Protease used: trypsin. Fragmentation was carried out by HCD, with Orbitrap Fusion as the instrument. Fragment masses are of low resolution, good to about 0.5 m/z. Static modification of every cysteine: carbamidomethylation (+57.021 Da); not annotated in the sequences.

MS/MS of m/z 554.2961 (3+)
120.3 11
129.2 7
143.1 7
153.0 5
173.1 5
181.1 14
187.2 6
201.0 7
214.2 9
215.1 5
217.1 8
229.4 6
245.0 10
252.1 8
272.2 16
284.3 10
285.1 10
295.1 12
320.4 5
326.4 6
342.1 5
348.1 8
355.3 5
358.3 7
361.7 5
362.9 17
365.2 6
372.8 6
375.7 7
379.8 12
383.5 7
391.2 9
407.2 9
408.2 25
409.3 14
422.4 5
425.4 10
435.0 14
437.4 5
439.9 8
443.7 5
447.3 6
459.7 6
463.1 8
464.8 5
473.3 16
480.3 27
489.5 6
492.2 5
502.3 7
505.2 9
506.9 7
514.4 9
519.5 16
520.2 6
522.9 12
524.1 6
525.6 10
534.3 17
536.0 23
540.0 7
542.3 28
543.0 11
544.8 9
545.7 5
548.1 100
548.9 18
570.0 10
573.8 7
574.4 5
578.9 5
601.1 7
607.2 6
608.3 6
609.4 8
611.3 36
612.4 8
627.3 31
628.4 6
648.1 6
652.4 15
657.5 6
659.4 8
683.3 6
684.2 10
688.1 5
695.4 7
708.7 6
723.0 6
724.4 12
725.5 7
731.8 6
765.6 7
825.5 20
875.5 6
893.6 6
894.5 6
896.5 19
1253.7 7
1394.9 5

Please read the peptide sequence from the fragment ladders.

The uncharged mass of the precursor at m/z 554.2961 (3+) is 1659.866 Da.

We read the y series from the C-terminus, starting from water plus a proton (19.018):
y2 272.2: +253.2 = possibly P + R (order not shown)
y3 409.3: +137.1 = H
y4 480.3: +71.0 = A
y5 611.3: +131.0 = M
y6 724.4: +113.1 = L/I
y7 825.5: +101.1 = T
y8 896.5: +71.0 = A
y? 1253.7: +357.2 = a gap, not read here
Last y -> MH+ (whole peptide): 407.2 = a gap, not read here

b ions in order from the N-terminus, measured from a proton (1.007):
b? 181.1: +180.1 = a gap, not read here
b? 295.1: +114.0 = N
b? 408.2: +113.1 = L/I
b? 652.4: +244.2 = possibly D + E, or F + P, or L/I + M, or M(+15.99) + P (order not shown)
b? 765.6: +113.2 = L/I

Reading, N- to C-terminus: [180.1]NL[244.2]LATLMAH[253.2] (unresolved stretches are given as masses). I and L are not distinguished.

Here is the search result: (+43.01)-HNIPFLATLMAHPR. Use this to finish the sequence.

180.1 Da is (+43.01)-H, whose residues add up to 180.065.
244.2 Da is PF, whose residues add up to 244.121.
253.2 Da is PR, whose residues add up to 253.154.
The whole peptide comes to 1659.867 Da, against 1659.866 measured.

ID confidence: very likely, 85%
Fragment assignments:
153.0 a1
181.1 b1
272.2 y2
295.1 b2
362.9 y6++
391.2 b3-NH3 or y3-H2O
408.2 b3
409.3 y3
439.9 y8-H2O++
480.3 y4
505.2 b4 or y9++
525.6 b9++
548.1 p-H2O+++
570.0 y10-H2O++
578.9 y10++
611.3 y5
612.4 y5 isotope
627.3 y11++ or b11++
652.4 b5
684.2 y12++
695.4 b12++
724.4 y6
725.5 y6 isotope
765.6 b6
825.5 y7
896.5 y8
1253.7 y11